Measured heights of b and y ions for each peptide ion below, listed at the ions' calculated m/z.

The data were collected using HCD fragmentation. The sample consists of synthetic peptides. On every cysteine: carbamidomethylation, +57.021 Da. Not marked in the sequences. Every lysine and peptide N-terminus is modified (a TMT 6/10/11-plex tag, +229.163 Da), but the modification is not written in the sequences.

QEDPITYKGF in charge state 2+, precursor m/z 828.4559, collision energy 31
358.2288 140 b1
487.2714 160 b2
580.3656 120 y3
602.2983 999 b3
699.3511 40 b4
717.4056 270 b8²⁺
743.4290 120 y4
745.9164 400 b9²⁺
812.4351 120 b5
844.4766 180 y5
913.4828 60 b6
957.5607 40 y6
1054.6134 979 y7
1076.5461 70 b7
1169.6404 130 y8
1298.6830 120 y9

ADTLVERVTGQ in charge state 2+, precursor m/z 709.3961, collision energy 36
147.0764 240 y1
204.0979 230 y2
301.2073 300 b1
305.1456 170 y3
404.2140 40 y4
416.2343 999 b2
507.7927 440 b7²⁺
517.2819 190 b3
557.3269 80 b8²⁺
560.3151 320 y5
607.8508 110 b9²⁺
630.3660 500 b4
636.3615 290 b10²⁺
689.3577 90 y6
729.4344 509 b5
788.4261 130 y7
858.4770 260 b6
901.5101 120 y8
1002.5579 599 y9
1117.5848 200 y10

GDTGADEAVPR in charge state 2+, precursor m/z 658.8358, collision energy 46
175.1190 430 y1
272.1717 649 y2
287.1917 100 b1
371.2401 70 y3
402.2186 420 b2
442.2773 380 y4
503.2663 120 b3
560.2878 270 b4
571.3198 519 y5
631.3249 250 b5
686.3468 40 y6
746.3518 999 b6
757.3839 20 y7
814.4053 60 y8
875.3944 569 b7
915.4531 200 y9
946.4315 190 b8
1030.4800 20 y10
1045.4999 20 b9

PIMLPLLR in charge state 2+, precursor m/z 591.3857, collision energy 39
175.1190 969 y1
288.2030 60 y2
327.2230 20 b1
440.3070 290 b2
498.3398 210 y4
571.3475 659 b3
611.4239 120 y5
684.4316 999 b4
742.4644 230 y6
781.4844 90 b5
855.5485 140 y7
894.5684 410 b6
1007.6525 140 b7

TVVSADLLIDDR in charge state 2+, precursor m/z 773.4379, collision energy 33
175.1190 569 y1
290.1459 999 y2
331.2179 260 b1
405.1729 60 y3
430.2863 270 b2
518.2569 30 y4
529.3547 230 b3
616.3867 100 b4
631.3409 20 y5
687.4238 60 b5
744.4250 420 y6
802.4508 490 b6
859.4520 30 y7
915.5349 190 b7
930.4891 30 y8
1017.5211 120 y9
1028.6189 130 b8
1116.5895 110 y10
1141.7030 40 b9
1215.6580 80 y11
1256.7300 170 b10
1371.7568 70 b11